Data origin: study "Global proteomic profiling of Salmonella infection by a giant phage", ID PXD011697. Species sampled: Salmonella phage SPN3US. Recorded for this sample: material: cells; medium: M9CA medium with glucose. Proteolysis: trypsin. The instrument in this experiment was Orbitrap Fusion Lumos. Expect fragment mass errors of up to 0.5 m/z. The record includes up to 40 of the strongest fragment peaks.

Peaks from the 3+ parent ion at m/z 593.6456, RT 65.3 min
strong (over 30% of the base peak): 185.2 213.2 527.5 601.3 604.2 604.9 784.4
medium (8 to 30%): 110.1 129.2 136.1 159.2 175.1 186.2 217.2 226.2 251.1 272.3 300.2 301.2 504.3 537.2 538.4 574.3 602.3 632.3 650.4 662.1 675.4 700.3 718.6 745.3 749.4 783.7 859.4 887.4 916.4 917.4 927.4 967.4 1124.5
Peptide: LVMLDPGHGGIDTGAIGR [0.99]
Formula: C76H127N23O24S
Theoretical neutral mass: 1777.9145 Da
Precursor mass error: +0.3 ppm
Bonds covered: 9 of 17
Observed mass: 1777.915 Da
Residues whose order the peaks leave open: L1-V2, P6-G7, G10-D12, T13-G17
Marked peaks: Imm-H 110.1 | y1+ 175.1 | a2+ 185.2 | b2+ 213.2 | y11++ 527.5 | y6+ 574.3 | y13++ 604.2 | y14++ 662.1 | y15++ 718.6 | y16++ 784.4 | y9+ 859.4 | y10+ 916.4 | y10+ iso1 917.4